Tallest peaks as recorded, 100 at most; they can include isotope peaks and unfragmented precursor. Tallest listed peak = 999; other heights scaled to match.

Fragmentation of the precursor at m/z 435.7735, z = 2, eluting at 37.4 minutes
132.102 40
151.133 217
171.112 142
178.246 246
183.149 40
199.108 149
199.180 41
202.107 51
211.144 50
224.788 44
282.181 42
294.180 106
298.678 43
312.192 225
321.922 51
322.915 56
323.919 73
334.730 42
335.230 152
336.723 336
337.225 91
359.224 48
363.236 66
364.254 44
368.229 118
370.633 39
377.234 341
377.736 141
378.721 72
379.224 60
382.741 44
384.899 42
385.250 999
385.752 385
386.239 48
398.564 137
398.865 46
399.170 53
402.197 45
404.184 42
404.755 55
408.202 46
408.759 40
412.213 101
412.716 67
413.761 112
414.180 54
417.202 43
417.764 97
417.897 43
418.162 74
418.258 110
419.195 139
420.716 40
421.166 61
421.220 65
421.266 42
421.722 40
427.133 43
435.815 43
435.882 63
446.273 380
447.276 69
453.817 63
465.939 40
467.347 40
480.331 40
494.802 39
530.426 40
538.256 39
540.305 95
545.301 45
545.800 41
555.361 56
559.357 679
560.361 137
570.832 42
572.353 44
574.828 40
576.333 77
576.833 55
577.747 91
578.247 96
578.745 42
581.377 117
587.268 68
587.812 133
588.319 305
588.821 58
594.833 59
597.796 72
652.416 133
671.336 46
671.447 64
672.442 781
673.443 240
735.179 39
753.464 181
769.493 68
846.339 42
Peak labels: 446.273 is y4, 559.357 is y5, 672.442 is y6, 336.723 is y6++, 769.493 is y7, 385.250 is y7++, 199.108 is b2, 312.192 is b3, 581.377 is b5, 652.416 is b6, 753.464 is b7, 377.234 is b7++, 294.180 is b3-H2O, 368.229 is b7-H2O++, 171.112 is a2, 183.149 is internal-PL-CO, 211.144 is internal-PL, 480.331 is internal-PLLR, 337.225 is y6++ iso1, 377.736 is b7++ iso1, 385.752 is y7++ iso1, 447.276 is y4 iso1, 560.361 is y5 iso1, 673.443 is y6 iso1
First choice: TPLLRATV
Assignment confidence: confident, 99%
Not ruled out: none in contention
Mods: none
Chemical formula: C39H71N11O11
Calculated mass: 869.5335 Da
Precursor mass error: -1.2 ppm
Share of listed intensity explained: 54%
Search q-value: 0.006
Residues whose order the peaks leave open: none

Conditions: The sample was prepared from Homo sapiens. Protease treatment was omitted before the peptides were measured. Precursor fragmentation: CID.